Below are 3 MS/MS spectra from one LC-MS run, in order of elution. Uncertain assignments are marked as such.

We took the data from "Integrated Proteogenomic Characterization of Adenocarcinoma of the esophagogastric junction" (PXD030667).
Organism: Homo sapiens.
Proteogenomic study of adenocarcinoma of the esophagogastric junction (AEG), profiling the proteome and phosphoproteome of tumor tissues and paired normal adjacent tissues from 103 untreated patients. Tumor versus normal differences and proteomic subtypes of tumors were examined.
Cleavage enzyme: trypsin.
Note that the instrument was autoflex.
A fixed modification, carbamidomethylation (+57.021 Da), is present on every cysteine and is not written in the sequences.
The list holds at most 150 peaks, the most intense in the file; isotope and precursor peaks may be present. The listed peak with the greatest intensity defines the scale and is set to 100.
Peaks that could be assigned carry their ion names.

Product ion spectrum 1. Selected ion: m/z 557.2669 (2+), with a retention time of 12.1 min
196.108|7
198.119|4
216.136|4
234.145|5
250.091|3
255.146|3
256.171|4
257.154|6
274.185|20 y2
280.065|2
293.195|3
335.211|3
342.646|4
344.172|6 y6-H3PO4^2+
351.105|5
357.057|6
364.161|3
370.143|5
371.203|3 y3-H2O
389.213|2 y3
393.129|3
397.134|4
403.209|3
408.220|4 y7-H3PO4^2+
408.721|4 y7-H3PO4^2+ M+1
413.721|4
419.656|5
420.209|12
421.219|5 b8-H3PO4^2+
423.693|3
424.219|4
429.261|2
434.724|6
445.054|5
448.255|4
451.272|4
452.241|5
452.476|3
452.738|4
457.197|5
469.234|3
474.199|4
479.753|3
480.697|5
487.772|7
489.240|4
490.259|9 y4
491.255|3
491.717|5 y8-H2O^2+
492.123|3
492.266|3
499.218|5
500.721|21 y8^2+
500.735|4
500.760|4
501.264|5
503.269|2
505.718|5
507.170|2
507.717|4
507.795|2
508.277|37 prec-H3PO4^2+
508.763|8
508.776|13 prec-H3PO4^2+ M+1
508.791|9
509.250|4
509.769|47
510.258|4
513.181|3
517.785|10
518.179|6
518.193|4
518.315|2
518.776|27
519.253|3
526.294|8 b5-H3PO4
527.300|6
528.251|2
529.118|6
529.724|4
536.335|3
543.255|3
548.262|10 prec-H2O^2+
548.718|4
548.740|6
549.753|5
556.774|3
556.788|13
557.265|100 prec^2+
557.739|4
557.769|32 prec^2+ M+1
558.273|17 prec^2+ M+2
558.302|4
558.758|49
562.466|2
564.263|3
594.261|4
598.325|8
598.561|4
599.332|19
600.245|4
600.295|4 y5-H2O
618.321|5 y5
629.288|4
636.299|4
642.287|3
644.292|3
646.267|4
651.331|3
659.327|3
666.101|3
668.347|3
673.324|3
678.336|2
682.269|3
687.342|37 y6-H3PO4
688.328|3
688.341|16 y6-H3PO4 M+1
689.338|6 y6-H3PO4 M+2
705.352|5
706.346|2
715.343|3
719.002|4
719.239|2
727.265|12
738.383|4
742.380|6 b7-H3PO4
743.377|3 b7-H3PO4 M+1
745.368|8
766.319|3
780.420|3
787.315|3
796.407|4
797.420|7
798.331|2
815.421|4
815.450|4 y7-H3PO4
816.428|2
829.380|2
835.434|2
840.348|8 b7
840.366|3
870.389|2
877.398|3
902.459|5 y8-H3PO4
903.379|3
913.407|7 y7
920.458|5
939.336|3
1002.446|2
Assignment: LSKS[Phospho]QTDVR
Certainty: near certain, 99%

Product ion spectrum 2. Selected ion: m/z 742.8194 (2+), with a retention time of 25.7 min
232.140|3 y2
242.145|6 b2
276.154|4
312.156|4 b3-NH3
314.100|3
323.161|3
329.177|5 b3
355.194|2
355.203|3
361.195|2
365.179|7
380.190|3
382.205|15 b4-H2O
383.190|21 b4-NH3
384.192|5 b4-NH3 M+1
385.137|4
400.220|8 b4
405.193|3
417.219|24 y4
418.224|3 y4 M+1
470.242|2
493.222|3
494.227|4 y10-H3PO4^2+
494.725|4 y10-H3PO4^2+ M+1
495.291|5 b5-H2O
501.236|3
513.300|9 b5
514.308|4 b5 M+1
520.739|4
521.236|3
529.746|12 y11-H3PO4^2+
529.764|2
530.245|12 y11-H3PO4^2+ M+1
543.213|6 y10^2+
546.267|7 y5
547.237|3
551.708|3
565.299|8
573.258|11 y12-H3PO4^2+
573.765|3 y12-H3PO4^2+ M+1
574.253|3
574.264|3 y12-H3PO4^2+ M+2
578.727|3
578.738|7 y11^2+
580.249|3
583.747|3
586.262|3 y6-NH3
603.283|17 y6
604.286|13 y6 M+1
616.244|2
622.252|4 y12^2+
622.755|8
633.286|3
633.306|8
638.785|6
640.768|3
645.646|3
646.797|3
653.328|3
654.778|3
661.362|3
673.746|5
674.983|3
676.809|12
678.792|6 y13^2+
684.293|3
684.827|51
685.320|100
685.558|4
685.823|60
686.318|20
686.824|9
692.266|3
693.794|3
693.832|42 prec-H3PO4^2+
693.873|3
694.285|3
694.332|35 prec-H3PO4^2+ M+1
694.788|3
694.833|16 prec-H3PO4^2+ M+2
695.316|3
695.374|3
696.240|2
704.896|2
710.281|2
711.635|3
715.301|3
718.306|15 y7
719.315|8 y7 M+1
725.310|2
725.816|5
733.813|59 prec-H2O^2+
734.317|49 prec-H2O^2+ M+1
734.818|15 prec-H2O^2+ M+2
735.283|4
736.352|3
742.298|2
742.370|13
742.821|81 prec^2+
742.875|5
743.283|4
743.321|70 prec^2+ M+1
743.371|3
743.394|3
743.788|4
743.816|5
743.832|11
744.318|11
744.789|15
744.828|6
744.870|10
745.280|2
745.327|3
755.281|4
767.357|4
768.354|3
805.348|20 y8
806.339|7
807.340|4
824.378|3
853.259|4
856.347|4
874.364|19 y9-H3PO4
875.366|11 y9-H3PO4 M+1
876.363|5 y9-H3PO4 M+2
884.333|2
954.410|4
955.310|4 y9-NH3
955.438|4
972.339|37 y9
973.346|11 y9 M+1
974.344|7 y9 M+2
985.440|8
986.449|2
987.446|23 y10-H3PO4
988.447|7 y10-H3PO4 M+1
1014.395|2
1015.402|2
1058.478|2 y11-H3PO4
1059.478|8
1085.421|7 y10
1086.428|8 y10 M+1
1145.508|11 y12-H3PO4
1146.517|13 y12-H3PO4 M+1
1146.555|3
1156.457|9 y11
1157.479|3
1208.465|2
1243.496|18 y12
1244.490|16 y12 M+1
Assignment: QLSALS[Phospho]SDGEGQGR
Certainty: near certain, 98%

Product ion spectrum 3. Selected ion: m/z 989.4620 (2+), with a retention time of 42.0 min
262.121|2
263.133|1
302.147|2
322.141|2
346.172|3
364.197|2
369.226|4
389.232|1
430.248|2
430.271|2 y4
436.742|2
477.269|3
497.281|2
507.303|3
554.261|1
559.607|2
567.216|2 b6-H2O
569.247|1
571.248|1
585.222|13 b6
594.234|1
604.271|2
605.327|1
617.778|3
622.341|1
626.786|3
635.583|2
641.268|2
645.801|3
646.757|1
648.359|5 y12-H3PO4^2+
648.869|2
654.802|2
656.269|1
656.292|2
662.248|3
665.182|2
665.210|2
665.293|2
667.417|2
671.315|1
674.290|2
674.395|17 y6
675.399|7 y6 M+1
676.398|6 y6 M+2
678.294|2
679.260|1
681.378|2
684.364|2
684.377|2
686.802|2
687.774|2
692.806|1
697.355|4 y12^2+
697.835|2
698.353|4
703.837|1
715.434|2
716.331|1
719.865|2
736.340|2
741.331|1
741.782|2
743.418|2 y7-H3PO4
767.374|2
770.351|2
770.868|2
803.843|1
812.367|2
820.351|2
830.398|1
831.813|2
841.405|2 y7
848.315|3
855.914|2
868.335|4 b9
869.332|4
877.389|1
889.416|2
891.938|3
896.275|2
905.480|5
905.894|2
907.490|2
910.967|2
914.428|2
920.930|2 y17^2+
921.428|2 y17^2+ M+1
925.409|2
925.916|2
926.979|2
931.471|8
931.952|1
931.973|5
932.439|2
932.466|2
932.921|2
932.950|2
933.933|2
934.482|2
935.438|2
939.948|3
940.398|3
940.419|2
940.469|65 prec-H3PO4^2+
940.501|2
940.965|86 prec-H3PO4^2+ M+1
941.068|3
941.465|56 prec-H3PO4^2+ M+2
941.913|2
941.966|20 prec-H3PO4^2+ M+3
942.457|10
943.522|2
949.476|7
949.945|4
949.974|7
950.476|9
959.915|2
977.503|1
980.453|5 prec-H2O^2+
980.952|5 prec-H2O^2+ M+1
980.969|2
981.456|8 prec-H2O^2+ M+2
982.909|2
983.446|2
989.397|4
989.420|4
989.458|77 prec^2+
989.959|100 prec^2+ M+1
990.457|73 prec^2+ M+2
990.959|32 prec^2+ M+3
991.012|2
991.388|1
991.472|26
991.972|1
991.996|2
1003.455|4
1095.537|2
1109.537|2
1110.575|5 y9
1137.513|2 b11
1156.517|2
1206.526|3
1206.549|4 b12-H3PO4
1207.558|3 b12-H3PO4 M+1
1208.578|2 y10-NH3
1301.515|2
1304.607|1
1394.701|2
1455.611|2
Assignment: HSASSDPADRLS[Phospho]PFLAAR
Certainty: likely, 75%
Other candidates: anything else, long shot, 25%